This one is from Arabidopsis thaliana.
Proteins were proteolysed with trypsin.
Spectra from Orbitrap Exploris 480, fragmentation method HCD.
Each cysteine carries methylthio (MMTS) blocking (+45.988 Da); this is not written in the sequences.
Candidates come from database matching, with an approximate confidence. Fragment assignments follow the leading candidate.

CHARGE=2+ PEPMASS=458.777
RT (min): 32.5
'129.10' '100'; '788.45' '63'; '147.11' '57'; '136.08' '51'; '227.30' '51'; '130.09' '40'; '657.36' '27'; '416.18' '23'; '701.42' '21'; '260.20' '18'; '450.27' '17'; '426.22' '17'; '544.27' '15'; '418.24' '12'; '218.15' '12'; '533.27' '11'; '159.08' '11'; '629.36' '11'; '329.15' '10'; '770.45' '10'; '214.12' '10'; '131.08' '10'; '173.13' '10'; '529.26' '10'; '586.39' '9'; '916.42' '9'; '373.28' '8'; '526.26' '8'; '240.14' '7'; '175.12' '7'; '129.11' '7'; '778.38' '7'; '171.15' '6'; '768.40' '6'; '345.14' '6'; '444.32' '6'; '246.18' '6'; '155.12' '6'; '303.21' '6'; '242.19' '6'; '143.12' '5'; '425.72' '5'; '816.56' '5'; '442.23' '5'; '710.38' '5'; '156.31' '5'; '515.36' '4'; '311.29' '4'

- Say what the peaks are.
  147.11: y1, 260.20: y2, 373.28: y3, 444.32: y4, 515.36: y5, 586.39: y6, 701.42: y7, 788.45: y8, 544.27: b6, 657.36: b7, 770.45: b8, 129.10: y1-H2O, 130.09: y1-NH3, 242.19: y2-H2O, 526.26: b6-H2O, 629.36: a7, 450.27: precursor-NH3^2+, 214.12: int AAA, 329.15: int DAAA, 345.14: int SDAA

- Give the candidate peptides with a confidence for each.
  KSDAAALLK - confident